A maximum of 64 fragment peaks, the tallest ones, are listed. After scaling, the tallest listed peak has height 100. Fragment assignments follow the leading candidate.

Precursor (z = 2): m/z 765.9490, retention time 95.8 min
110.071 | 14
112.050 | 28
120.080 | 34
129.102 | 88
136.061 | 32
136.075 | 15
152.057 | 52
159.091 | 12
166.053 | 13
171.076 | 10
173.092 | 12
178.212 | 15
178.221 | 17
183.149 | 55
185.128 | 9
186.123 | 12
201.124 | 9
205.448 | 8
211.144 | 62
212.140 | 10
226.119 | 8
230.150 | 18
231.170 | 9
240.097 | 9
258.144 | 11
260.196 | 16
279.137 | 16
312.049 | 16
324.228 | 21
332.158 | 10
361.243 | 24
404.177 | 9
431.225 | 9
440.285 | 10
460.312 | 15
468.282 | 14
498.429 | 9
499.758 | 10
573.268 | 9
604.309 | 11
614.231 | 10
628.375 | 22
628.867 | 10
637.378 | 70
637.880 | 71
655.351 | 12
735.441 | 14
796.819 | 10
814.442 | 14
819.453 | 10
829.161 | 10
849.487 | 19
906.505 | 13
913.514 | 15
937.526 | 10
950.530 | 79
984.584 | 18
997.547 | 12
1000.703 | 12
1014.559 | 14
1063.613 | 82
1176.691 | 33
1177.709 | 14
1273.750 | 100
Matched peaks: {"y2 +KL": 260.196, "y3 +T": 361.243, "y4 +V": 460.312, "y6 +FQ": 735.441, "y7 +N": 849.487, "y8 +T": 950.530, "y9 +L": 1063.613, "y10 +L": 1176.691, "y11 +P": 1273.750, "y11++": 637.378, "b3 +SGI": 258.144, "b5 +PL": 468.282, "y11-H2O++": 628.375, "y11-NH3++": 628.867, "a3": 230.150, "a5": 440.285, "internal-IPL": 324.228, "Imm-F": 120.080, "y11++ 13C": 637.880}
Ranking:
1. SGIPLLTNFQVTKL: 99%
Backbone bonds with an ion: 9 of 13 | Organism: Homo sapiens

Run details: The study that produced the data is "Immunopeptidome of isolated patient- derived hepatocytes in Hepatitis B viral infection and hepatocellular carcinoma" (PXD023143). Organism(s): Homo sapiens. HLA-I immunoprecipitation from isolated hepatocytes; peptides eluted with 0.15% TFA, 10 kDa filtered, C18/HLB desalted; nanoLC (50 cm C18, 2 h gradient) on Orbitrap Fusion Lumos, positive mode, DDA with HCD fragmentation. No protease step here; the peptides were measured undigested. Instrument: Orbitrap Fusion Lumos, HCD.